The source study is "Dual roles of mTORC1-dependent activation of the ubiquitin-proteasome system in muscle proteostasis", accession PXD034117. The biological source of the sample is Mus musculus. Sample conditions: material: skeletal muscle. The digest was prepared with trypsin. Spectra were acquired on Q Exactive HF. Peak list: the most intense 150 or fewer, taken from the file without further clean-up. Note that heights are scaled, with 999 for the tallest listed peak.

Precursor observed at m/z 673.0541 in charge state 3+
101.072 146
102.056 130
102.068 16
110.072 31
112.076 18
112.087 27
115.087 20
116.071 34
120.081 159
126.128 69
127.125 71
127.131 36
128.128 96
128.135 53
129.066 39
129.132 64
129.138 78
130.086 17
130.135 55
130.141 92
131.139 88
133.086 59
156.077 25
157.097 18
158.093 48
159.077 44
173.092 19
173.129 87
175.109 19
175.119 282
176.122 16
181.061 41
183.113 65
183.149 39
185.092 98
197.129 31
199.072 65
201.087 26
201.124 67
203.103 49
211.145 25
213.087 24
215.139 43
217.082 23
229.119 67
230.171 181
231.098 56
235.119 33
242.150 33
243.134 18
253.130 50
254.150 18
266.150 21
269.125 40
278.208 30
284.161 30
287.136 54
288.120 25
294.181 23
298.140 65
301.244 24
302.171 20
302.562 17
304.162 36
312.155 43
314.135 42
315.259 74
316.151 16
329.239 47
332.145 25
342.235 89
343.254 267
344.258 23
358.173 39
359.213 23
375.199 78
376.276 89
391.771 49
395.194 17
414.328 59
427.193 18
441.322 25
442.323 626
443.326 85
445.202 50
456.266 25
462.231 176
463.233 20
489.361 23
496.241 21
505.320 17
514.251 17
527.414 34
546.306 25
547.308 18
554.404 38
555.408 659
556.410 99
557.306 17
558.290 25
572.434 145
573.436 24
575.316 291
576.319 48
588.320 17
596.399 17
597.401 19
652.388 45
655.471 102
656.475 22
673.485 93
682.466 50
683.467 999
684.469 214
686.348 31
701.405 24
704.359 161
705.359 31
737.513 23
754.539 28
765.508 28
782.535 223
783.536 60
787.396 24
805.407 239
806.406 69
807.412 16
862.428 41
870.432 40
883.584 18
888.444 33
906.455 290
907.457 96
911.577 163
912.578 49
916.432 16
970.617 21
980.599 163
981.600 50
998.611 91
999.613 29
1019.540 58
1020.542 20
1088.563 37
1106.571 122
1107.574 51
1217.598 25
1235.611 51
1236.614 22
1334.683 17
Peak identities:
683.467 b4
555.408 b3
442.323 b2
575.316 y5
906.455 y8
175.119 y1
343.254 b1
805.407 y7
782.535 b5
684.469 b4 M+1
230.171 whole tag
462.231 y4
980.599 b7-18
911.577 b6
704.359 y6
101.072 imm(Q)
102.056 imm(E)
1106.571 y10
655.471 a4
556.410 b3 M+1
185.092 internal TT-18
128.128 tag reporter
907.457 y8 M+1
130.141 tag reporter
998.611 b7
131.139 tag reporter
173.129 internal SL-28
443.326 b2 M+1
129.138 tag reporter
375.199 y3
315.259 a1
127.125 tag reporter
806.406 y7 M+1
126.128 tag reporter
201.124 internal SL
229.119 internal VE
199.072 internal ES-18
183.113 internal SL-18
298.140 internal VES-18
129.132 tag reporter
783.536 b5 M+1
414.328 a2
1019.540 y9
231.098 internal TE
130.135 tag reporter
287.136 y2-17
128.135 tag reporter
1235.611 y11
1107.574 y10 M+1
445.202 y4-17
981.600 b7-18 M+1
912.578 b6 M+1
203.103 internal TT
158.093 y1-17
576.319 y5 M+1
159.077 internal SA
215.139 internal LT
314.135 internal TTE-18
358.173 y3-17
1088.563 y10-18
127.131 tag reporter
304.162 y2
527.414 a3
888.444 y8-18
242.150 internal LQ
686.348 y6-18
705.359 y6 M+1
197.129 internal LT-18
284.161 internal SLT-18
999.613 b7 M+1
754.539 a5
765.508 b5-17
112.087 imm(R-17)
201.087 internal AE
558.290 y5-17
332.145 internal TTE
288.120 internal SAE
1217.598 y11-18
213.087 internal TE-18
787.396 y7-18
217.082 internal ES
344.258 b1 M+1
1236.614 y11 M+1
656.475 a4 M+1
970.617 a7
1020.542 y9 M+1
463.233 y4 M+1
302.171 internal SLT
175.109 internal TT-28
173.092 internal AE-28
883.584 a6
243.134 internal EL
1334.683 y12
557.306 y5-18
176.122 y1 M+1
316.151 internal VES
807.412 y7 M+2
Top candidate: (tmt)-LVLQVESLTTELSAER
Probability correct: 0.99
PTMs: a TMT 6/10/11-plex tag on the N-terminus; Molecular formula: C85[13C]4H154N21[15N]O30; Calculated monoisotopic mass: 2016.1306 Da; Mass error: +4.9 ppm; Explained intensity: 82%; Observed mass: 2016.140 Da; Residues whose order the peaks leave open: none